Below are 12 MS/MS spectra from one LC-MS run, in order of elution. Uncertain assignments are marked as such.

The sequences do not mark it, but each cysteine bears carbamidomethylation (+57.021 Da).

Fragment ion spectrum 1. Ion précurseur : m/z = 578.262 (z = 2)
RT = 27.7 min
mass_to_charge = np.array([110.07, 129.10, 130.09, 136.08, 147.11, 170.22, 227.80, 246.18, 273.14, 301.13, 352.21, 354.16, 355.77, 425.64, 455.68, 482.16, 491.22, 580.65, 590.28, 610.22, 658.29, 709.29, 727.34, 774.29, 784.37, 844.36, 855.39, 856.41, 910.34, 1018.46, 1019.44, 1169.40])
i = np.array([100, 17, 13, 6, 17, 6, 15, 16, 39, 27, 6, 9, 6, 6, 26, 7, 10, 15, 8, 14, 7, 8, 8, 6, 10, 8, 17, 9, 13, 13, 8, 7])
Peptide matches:
* HYAGHNDDVK	secure
Precursor neutral mass: 1154.509 Da
Annotated peaks: 147.11 = y1 | 246.18 = y2 | 590.28 = y5 | 727.34 = y6 | 784.37 = y7 | 855.39 = y8 | 1018.46 = y9 | 301.13 = b2 | 910.34 = b8 | 455.68 = b8++ | 129.10 = y1-H2O | 130.09 = y1-NH3 | 354.16 = b3-H2O | 273.14 = a2 | 482.16 = int. HNDD | 110.07 = imm H | 136.08 = imm Y

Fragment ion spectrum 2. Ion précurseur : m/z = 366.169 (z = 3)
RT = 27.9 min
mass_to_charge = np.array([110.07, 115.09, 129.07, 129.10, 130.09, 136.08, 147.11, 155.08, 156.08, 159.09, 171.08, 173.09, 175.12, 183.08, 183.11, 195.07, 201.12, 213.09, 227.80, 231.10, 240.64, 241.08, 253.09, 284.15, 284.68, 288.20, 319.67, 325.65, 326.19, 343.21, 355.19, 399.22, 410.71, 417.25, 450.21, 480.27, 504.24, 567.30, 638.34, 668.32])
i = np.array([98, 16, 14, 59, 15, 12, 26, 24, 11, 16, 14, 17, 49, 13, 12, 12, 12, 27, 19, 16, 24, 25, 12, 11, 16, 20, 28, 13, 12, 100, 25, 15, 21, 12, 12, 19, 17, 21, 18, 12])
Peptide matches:
* EEEAASHPAR	probable
Precursor neutral mass: 1095.485 Da
Annotated peaks: 175.12 = y1 | 343.21 = y3 | 480.27 = y4 | 240.64 = y4++ | 567.30 = y5 | 284.15 = y5++ | 638.34 = y6 | 319.67 = y6++ | 355.19 = y7++ | 326.19 = y3-NH3 | 410.71 = y8-H2O++ | 241.08 = b2-H2O | 231.10 = a2 | 110.07 = imm H

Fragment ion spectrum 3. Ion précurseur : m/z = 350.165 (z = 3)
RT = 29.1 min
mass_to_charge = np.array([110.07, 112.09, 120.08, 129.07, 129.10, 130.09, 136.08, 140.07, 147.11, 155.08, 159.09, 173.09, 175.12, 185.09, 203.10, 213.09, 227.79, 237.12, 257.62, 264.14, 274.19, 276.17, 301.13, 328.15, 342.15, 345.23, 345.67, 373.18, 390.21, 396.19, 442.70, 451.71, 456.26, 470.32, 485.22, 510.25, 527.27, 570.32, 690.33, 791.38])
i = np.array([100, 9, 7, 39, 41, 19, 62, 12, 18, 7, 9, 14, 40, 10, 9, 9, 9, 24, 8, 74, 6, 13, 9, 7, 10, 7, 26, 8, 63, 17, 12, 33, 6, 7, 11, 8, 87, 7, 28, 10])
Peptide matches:
* GAETYHNTR	secure
Precursor neutral mass: 1047.473 Da
Annotated peaks: 175.12 = y1 | 276.17 = y2 | 390.21 = y3 | 527.27 = y4 | 264.14 = y4++ | 690.33 = y5 | 345.67 = y5++ | 791.38 = y6 | 396.19 = y6++ | 129.07 = b2 | 373.18 = y3-NH3 | 510.25 = y4-NH3 | 451.71 = y7-H2O++ | 301.13 = int. YH | 110.07 = imm H | 112.09 = imm R-NH3 | 136.08 = imm Y

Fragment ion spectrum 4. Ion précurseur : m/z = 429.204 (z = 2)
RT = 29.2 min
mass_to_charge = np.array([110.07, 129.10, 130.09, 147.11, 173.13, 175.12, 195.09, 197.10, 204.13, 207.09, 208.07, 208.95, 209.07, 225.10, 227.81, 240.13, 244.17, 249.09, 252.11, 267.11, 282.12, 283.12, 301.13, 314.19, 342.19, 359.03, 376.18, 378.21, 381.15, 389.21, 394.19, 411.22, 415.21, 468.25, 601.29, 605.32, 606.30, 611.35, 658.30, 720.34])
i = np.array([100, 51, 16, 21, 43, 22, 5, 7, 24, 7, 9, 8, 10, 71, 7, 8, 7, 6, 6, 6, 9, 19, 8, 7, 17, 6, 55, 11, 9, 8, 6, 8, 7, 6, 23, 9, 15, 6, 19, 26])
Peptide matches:
* HNMVNSR	probable
Precursor neutral mass: 856.393 Da
Annotated peaks: 175.12 = y1 | 606.30 = y5 | 720.34 = y6 | 252.11 = b2 | 110.07 = imm H

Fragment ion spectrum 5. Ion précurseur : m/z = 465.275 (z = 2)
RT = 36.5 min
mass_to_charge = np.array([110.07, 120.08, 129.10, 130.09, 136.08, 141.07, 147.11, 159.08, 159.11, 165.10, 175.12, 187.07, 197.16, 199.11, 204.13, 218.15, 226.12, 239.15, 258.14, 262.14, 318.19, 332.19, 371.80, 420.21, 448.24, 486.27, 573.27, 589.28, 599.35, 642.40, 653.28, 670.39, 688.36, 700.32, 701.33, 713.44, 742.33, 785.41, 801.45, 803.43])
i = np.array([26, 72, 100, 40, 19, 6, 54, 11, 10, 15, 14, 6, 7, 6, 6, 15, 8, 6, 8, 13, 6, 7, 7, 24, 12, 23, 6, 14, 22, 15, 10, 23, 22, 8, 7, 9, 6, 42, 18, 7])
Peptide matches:
* KIENLNAK	secure
Precursor neutral mass: 928.535 Da
Annotated peaks: 147.11 = y1 | 218.15 = y2 | 332.19 = y3 | 688.36 = y6 | 801.45 = y7 | 129.10 = y1-H2O | 130.09 = y1-NH3

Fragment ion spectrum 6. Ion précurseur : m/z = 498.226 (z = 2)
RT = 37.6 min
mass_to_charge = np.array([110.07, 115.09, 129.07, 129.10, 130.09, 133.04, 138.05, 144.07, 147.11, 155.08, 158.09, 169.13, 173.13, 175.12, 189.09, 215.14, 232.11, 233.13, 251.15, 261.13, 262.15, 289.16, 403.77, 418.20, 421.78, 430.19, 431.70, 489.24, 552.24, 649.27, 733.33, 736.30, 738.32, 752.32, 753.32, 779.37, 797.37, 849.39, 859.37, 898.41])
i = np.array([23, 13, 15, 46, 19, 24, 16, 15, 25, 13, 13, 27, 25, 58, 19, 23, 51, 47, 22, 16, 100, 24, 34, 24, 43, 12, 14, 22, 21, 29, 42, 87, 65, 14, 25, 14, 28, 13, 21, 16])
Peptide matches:
* DTNICSSAK	probable
Precursor neutral mass: 994.437 Da
Annotated peaks: 147.11 = y1 | 552.24 = y5 | 779.37 = y7 | 129.10 = y1-H2O | 130.09 = y1-NH3 | 431.70 = y8-H2O++ | 189.09 = a2 | 133.04 = imm C(cam)

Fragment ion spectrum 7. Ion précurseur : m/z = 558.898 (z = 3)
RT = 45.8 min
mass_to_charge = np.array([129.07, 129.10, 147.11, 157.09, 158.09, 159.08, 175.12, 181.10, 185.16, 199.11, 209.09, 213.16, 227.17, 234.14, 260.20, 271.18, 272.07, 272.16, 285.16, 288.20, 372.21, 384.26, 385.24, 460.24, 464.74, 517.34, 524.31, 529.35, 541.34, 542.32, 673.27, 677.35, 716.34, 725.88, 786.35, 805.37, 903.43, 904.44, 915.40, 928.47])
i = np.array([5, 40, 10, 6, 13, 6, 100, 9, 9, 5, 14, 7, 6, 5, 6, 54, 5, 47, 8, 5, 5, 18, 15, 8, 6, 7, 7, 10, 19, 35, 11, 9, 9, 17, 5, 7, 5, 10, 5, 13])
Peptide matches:
* GVQCEGEEINCHDK	probable
Precursor neutral mass: 1673.672 Da
Annotated peaks: 147.11 = y1 | 673.27 = y5 | 786.35 = y6 | 915.40 = y7 | 157.09 = b2 | 285.16 = b3 | 129.10 = a2

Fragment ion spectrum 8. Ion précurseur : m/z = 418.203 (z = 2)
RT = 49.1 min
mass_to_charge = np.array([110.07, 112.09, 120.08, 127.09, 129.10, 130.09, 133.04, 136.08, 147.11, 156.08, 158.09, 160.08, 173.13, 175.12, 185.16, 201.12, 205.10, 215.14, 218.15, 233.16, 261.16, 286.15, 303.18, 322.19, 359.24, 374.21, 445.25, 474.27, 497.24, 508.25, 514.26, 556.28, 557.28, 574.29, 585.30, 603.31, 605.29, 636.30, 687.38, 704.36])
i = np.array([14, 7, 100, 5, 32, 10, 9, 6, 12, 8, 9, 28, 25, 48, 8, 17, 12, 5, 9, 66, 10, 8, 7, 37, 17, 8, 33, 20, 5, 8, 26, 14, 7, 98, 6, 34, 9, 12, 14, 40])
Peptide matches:
* MTEDALR	secure
Precursor neutral mass: 834.391 Da
Annotated peaks: 175.12 = y1 | 359.24 = y3 | 474.27 = y4 | 603.31 = y5 | 704.36 = y6 | 158.09 = y1-NH3 | 585.30 = y5-H2O | 205.10 = a2 | 112.09 = imm R-NH3

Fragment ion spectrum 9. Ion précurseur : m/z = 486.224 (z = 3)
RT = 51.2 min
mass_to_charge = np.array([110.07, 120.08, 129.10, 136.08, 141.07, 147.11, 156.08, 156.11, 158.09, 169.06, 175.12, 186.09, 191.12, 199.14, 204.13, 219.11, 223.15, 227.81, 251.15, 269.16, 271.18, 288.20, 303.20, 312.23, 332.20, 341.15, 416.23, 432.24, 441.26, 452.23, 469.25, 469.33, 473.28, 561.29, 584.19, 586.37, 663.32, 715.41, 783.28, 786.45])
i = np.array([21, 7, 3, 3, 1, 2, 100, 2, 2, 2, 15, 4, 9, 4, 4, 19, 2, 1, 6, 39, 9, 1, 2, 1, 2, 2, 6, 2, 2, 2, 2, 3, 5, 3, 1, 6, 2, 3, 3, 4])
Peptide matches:
* AQHSEDDLEEVGK	probable
Precursor neutral mass: 1455.650 Da
Annotated peaks: 147.11 = y1 | 204.13 = y2 | 303.20 = y3 | 432.24 = y4 | 561.29 = y5 | 783.28 = b7 | 129.10 = y1-H2O | 110.07 = imm H
Another precursor seems to contribute: ANAEIAQVR (2+, m/z 486.27): 175.12 = y1 | 186.09 = b2 | 473.28 = y4 | 586.37 = y5 | 715.41 = y6 | 786.45 = y7

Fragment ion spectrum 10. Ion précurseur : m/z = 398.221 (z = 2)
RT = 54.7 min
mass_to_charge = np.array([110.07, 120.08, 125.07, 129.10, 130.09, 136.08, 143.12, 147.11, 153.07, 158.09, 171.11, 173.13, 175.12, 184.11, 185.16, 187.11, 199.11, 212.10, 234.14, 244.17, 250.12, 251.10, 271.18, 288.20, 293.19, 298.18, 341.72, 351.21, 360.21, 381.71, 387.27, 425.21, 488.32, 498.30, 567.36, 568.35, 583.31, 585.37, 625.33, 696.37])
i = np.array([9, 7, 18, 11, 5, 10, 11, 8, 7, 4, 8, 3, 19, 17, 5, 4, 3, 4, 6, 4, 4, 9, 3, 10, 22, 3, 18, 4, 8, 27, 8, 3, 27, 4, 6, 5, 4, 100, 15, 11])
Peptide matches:
* VASLSYR	probable
Precursor neutral mass: 794.427 Da
Annotated peaks: 175.12 = y1 | 425.21 = y3 | 625.33 = y5 | 696.37 = y6 | 171.11 = b2 | 158.09 = y1-NH3 | 143.12 = a2 | 136.08 = imm Y

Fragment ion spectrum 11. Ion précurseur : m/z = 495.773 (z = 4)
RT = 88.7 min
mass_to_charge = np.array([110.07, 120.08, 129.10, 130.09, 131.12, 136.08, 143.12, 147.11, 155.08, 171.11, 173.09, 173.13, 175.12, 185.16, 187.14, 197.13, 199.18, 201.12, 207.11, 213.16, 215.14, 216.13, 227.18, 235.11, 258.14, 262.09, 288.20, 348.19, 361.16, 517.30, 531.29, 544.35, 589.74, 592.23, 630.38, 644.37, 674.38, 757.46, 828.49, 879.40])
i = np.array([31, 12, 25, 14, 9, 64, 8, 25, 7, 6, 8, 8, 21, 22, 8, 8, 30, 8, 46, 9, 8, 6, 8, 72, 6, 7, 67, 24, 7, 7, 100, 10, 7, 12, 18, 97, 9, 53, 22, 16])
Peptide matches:
* IQAEISAHELTLEELRK	uncertain
* GLAPEQPVTLRSALRDEK	outside chance
More than one sequence is compatible with the scan.
Precursor neutral mass: 1979.063 Da
Annotated peaks for the first candidate: 147.11 = y1 | 674.38 = y5 | 129.10 = y1-H2O | 130.09 = y1-NH3 | 110.07 = imm H

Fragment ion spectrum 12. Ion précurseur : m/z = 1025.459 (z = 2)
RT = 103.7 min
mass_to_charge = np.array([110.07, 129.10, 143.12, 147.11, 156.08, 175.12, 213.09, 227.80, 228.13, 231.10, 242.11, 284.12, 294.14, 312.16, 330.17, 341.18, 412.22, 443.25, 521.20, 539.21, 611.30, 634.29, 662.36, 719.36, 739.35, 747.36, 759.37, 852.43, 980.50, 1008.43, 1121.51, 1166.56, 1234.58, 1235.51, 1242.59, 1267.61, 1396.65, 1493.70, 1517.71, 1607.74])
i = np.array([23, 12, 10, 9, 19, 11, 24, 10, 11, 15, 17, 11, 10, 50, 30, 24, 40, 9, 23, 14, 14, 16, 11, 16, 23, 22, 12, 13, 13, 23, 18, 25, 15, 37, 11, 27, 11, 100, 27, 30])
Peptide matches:
* GLSDCPGELLCEGATDVEK	probable
Precursor neutral mass: 2048.903 Da
Annotated peaks: 147.11 = y1 | 719.36 = y7 | 1008.43 = y9 | 1121.51 = y10 | 1234.58 = y11 | 1517.71 = y14 | 759.37 = y14++ | 129.10 = y1-H2O | 143.12 = a2
Another precursor seems to contribute: ETVINPETGEQIQSWYR (2+, m/z 1025.50): 175.12 = y1 | 231.10 = b2 | 330.17 = b3 | 443.25 = b4 | 739.35 = y5 | 852.43 = y6 | 1166.56 = y9 | 1267.61 = y10 | 1396.65 = y11 | 1493.70 = y12 | 1607.74 = y13

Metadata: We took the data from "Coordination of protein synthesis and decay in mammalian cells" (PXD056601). This one is from Mus musculus. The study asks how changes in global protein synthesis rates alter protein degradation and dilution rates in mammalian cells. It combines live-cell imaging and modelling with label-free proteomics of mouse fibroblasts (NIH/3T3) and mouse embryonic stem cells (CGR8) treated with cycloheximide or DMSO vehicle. Enzyme: trypsin. Spectra were recorded on Orbitrap Exploris 480 using HCD fragmentation.